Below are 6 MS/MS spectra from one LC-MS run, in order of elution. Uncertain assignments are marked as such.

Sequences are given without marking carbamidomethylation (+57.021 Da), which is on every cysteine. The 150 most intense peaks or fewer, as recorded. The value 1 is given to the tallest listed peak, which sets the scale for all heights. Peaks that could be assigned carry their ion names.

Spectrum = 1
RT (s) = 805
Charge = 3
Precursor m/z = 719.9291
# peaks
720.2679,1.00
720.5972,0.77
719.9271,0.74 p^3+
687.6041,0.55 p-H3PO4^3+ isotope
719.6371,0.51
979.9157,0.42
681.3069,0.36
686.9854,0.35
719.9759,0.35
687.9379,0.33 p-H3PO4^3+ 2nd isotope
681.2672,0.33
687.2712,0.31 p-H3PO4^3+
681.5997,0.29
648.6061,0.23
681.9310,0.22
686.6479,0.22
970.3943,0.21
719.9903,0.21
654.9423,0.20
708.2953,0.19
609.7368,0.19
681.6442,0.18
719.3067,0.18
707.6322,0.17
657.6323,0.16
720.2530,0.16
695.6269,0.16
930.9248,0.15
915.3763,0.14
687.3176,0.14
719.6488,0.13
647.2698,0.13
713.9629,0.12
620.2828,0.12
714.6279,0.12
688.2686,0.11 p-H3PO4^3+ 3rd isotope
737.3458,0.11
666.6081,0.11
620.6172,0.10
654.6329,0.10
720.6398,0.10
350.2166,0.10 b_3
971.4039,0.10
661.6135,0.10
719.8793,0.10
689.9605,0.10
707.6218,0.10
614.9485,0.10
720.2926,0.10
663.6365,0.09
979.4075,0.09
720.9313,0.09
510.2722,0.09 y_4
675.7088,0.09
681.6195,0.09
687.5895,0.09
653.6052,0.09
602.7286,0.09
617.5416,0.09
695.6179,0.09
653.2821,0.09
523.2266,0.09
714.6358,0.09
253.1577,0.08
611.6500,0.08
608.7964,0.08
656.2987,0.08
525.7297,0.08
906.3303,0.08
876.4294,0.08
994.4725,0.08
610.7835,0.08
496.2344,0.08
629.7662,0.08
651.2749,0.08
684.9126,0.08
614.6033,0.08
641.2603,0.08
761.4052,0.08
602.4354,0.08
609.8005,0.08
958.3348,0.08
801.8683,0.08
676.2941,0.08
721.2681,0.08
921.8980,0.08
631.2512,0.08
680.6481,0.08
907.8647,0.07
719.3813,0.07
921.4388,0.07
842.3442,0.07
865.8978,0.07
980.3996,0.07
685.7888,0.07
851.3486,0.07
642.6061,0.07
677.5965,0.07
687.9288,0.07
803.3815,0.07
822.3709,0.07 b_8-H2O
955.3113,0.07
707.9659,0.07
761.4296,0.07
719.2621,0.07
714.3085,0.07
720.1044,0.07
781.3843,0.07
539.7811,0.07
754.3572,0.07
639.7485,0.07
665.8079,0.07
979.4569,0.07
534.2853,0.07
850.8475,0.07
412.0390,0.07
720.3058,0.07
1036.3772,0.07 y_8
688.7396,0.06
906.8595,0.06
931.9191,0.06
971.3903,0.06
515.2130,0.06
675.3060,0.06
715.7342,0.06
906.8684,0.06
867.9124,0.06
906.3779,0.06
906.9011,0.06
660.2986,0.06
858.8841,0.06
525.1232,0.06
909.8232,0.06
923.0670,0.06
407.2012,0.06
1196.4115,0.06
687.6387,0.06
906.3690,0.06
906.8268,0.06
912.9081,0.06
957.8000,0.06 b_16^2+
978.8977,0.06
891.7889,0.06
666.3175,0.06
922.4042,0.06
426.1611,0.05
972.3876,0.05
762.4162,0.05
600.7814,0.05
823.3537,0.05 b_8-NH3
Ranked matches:
1. HIVSNDSSDS(ph)DDES(ph)HEPK, less likely
2. HIVS(ph)NDSSDS(ph)DDESHEPK, less likely
3. HIVS(ph)NDSSDSDDES(ph)HEPK, less likely
4. HIVS(ph)NDS(ph)SDSDDESHEPK, less likely
Localization is not certain.

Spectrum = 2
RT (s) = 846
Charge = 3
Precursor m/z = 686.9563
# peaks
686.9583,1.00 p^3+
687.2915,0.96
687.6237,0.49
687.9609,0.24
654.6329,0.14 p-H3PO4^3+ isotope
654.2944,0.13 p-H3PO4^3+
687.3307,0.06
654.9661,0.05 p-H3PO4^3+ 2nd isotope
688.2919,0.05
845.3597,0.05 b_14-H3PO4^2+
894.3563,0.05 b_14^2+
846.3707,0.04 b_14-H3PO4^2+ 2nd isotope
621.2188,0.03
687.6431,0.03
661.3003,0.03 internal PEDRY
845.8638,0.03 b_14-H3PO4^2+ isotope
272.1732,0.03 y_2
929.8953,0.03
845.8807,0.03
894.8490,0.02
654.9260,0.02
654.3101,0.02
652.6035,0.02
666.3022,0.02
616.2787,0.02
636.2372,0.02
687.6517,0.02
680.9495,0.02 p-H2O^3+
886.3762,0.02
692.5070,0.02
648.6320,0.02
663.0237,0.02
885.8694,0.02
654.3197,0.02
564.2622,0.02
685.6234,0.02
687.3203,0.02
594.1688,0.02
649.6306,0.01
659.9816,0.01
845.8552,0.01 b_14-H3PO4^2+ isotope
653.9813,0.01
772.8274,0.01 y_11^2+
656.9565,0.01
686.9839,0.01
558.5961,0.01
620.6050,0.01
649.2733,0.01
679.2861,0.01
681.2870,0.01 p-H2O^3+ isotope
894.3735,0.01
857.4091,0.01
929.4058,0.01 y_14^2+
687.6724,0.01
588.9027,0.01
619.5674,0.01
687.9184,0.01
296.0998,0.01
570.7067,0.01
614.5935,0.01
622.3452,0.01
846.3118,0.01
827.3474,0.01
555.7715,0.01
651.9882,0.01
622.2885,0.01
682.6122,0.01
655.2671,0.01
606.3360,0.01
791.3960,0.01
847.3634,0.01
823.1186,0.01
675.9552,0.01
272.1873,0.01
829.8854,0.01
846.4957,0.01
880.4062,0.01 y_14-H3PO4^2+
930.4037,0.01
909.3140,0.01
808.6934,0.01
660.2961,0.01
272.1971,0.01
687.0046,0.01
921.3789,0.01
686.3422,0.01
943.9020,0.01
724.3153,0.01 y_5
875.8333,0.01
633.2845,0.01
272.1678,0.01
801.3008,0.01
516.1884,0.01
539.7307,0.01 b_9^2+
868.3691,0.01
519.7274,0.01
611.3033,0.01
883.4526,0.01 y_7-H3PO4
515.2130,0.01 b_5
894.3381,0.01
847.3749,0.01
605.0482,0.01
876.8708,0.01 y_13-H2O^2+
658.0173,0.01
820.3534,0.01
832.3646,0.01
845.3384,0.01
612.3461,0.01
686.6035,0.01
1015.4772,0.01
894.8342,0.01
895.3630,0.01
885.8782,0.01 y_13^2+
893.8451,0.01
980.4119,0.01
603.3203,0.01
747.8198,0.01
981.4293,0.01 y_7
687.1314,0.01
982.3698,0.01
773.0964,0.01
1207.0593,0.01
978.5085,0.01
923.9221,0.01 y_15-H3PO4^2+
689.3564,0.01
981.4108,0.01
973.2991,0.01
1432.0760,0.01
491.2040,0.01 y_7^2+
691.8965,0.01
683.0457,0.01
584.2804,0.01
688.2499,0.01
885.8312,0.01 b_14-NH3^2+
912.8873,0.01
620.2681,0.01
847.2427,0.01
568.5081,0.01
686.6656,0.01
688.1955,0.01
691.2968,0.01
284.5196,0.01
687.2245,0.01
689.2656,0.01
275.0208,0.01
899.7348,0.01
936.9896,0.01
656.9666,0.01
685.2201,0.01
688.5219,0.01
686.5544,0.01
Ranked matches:
1. NSSPEDRYEEQERS(ph)PR, highly likely

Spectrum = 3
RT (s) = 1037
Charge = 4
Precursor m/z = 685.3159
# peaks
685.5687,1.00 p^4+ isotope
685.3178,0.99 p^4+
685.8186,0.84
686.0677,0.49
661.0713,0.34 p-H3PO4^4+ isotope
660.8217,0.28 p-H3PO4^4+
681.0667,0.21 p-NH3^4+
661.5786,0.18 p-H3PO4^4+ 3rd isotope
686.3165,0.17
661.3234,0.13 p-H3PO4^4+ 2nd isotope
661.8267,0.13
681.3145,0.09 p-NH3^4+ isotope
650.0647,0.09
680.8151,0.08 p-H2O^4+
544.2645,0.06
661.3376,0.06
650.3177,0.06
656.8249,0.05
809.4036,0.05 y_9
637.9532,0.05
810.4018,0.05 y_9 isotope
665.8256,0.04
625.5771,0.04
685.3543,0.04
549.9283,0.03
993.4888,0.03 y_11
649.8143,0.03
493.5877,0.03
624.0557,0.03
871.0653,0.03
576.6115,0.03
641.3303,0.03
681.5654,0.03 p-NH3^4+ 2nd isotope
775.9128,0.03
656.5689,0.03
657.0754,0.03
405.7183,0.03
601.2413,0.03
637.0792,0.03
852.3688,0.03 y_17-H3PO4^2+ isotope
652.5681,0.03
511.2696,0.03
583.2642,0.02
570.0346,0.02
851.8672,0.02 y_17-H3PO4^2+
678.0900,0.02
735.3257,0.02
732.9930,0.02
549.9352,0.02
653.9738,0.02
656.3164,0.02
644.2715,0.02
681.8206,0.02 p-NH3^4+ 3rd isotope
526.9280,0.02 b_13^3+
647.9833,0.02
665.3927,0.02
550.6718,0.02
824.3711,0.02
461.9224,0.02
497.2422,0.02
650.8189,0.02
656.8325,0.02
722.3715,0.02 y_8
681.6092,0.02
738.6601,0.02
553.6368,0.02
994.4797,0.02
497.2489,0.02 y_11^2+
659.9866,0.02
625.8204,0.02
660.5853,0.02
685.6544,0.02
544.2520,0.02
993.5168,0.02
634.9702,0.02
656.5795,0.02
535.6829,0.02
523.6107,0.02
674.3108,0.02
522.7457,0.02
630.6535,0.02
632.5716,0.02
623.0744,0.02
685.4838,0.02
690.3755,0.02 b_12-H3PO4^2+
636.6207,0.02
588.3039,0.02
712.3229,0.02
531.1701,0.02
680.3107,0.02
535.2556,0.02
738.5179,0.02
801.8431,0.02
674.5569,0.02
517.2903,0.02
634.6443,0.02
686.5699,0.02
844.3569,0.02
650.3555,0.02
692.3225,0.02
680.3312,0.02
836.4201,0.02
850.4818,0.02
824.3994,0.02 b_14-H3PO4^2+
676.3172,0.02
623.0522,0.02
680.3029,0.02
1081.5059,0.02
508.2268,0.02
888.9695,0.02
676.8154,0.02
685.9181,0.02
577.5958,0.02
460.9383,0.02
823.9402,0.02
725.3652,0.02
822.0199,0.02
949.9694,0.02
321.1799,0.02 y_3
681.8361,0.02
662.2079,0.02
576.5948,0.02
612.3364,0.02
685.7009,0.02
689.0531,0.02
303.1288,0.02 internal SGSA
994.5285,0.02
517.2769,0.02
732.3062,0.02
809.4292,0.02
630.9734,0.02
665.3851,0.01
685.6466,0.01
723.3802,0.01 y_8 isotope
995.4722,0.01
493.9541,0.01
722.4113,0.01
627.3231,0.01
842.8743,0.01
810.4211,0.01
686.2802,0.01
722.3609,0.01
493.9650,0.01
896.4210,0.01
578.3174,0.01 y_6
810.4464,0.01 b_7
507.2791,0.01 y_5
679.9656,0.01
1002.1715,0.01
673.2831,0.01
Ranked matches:
1. ERPVQSLKTS(ph)RDTS(ph)PSSGSAVSSSK, less likely
2. ERPVQSLKT(ph)SRDTS(ph)PSSGSAVSSSK, less likely
3. ERPVQS(ph)LKTSRDTS(ph)PSSGSAVSSSK, less likely
4. ERPVQSLKTS(ph)RDT(ph)SPSSGSAVSSSK, less likely
Localization is not certain.

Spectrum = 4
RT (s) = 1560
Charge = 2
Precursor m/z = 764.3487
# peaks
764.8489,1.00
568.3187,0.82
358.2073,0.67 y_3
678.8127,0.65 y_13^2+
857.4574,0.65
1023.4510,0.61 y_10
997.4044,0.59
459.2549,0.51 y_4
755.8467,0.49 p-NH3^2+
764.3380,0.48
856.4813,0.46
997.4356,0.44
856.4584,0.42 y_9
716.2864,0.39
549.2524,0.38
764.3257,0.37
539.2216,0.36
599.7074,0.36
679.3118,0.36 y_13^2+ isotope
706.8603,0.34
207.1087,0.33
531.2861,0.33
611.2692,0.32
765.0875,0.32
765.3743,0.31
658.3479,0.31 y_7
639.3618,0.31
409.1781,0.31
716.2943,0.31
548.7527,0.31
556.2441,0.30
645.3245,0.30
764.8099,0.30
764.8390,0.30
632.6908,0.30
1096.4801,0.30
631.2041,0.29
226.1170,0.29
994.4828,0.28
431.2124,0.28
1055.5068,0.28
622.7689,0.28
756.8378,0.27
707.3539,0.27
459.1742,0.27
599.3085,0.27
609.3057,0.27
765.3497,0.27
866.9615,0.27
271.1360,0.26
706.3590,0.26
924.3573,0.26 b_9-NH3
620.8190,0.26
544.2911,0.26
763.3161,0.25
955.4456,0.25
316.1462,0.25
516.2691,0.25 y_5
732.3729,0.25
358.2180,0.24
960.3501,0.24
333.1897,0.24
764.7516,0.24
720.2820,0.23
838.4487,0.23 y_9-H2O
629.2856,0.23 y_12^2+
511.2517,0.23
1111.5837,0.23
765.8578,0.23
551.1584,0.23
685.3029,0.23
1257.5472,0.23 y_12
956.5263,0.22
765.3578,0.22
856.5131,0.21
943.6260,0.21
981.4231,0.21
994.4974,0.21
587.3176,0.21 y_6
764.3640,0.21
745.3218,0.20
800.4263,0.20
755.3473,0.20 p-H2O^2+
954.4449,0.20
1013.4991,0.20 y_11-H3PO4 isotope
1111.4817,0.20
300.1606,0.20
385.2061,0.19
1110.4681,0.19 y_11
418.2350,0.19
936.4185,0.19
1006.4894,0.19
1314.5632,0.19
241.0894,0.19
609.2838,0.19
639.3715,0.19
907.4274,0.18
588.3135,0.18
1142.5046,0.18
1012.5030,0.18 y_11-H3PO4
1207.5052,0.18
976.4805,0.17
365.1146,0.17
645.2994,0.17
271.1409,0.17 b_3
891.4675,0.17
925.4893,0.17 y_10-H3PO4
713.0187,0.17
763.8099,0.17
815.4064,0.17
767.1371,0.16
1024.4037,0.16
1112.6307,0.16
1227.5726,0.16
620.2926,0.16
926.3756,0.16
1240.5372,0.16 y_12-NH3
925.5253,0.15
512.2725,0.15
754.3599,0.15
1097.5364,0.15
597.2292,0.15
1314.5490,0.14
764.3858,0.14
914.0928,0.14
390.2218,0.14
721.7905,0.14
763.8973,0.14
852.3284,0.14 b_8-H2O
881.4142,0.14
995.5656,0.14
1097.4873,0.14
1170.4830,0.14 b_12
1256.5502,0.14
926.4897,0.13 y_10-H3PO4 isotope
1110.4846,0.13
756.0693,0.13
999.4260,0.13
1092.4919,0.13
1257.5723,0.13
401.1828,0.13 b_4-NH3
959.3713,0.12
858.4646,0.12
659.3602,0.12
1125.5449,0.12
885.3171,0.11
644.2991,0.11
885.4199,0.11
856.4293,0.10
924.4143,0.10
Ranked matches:
1. GNVFSS(ph)PTAAGTPNK, highly likely

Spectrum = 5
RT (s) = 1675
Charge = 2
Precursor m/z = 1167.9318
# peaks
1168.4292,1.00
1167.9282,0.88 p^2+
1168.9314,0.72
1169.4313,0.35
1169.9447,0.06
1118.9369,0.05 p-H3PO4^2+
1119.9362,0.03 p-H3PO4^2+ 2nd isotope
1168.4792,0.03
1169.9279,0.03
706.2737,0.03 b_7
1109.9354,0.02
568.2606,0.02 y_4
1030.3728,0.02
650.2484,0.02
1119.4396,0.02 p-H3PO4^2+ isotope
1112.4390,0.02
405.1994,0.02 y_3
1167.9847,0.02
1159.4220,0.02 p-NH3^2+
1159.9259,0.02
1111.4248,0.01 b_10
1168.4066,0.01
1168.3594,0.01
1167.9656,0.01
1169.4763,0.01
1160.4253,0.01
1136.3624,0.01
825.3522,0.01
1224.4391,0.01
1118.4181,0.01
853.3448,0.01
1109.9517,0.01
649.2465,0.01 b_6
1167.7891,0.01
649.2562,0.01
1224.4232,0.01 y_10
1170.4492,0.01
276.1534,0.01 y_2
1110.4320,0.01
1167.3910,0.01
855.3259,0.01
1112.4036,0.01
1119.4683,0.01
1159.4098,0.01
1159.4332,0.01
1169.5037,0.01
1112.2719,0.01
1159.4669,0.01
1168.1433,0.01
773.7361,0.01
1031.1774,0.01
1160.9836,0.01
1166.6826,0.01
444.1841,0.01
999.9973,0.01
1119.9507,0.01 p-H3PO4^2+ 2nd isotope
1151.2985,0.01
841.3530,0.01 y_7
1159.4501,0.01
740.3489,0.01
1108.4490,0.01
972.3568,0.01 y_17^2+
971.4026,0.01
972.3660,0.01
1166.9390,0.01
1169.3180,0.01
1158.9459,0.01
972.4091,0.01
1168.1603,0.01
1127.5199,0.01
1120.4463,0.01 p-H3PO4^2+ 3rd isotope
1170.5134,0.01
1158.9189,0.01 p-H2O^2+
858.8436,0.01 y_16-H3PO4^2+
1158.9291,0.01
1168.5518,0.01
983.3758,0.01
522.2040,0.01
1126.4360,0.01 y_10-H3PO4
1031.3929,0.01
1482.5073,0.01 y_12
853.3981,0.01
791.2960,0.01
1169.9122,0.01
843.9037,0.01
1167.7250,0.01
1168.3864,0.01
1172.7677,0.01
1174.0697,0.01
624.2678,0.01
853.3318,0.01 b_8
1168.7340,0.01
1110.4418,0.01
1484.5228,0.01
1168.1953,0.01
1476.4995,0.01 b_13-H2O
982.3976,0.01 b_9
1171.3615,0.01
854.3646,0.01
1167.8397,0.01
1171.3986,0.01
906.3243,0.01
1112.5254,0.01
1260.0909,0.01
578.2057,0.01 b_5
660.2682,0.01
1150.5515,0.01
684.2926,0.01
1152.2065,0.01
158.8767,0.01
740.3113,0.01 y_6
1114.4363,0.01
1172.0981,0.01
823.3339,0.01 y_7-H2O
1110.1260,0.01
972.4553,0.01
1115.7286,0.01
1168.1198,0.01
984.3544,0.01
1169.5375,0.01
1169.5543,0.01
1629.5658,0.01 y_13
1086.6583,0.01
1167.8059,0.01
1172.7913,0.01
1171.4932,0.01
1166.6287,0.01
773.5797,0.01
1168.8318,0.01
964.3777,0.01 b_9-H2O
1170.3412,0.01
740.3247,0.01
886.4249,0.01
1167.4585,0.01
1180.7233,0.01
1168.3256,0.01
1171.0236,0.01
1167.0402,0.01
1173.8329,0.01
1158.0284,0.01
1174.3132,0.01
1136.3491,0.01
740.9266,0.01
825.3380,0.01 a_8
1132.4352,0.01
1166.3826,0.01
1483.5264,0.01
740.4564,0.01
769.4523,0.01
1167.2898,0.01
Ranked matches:
1. FEDEGAGFEESS(ph)ETGDYEEK, about even
2. FEDEGAGFEES(ph)SETGDYEEK, about even
3. FEDEGAGFEESSET(ph)GDYEEK, less likely
Localization is not certain.

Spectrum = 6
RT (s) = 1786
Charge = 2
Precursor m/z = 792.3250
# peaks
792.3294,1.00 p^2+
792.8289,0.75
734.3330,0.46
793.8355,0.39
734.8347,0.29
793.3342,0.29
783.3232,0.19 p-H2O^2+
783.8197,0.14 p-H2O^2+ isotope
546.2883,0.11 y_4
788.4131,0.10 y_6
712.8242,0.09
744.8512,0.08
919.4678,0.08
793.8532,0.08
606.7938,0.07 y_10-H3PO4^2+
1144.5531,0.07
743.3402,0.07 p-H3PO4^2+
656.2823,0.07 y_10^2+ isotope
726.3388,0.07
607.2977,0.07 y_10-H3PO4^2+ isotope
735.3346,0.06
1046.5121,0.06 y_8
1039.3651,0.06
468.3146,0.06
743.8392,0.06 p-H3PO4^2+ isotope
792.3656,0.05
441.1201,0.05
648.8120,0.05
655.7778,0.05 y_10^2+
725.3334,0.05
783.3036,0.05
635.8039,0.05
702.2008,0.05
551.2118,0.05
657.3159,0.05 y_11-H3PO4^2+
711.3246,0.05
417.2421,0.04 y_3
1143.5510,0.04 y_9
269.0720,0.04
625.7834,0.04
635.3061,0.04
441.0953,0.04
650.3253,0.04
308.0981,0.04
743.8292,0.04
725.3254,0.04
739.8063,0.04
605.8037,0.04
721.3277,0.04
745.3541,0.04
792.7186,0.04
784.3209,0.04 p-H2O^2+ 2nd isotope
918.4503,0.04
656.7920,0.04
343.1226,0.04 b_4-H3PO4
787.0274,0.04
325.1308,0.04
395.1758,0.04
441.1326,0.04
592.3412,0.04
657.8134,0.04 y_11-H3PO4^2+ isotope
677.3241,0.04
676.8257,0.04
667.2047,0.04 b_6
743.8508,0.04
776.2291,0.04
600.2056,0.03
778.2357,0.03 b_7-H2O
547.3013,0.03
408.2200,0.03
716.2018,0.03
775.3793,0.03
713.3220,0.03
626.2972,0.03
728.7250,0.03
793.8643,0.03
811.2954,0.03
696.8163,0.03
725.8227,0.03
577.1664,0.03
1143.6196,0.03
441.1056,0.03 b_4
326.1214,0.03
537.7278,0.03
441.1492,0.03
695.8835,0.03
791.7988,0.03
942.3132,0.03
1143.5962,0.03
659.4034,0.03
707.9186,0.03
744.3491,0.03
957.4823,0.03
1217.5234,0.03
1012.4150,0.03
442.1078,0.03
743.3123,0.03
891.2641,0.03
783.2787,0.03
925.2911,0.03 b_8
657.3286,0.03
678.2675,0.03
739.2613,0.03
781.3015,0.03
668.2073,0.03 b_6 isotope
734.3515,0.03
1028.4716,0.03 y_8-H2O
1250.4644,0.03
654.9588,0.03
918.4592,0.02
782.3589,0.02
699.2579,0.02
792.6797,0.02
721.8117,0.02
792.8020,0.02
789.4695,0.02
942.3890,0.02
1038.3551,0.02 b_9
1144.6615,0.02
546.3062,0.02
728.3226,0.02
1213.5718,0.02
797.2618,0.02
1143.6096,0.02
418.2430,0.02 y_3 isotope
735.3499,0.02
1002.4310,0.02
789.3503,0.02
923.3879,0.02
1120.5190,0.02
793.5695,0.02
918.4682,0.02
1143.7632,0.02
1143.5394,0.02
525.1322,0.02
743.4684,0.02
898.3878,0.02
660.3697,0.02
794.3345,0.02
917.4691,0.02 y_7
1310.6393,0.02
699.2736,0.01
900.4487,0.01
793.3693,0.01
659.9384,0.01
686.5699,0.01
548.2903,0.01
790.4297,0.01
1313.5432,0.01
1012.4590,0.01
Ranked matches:
1. DGTS(ph)PEEEIEIER, almost certain

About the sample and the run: This one is from Homo sapiens. The sample: strain: HEK293T; material: cell lysate; extract: TiO2 phosphopeptide enrichment. For digestion, trypsin was used.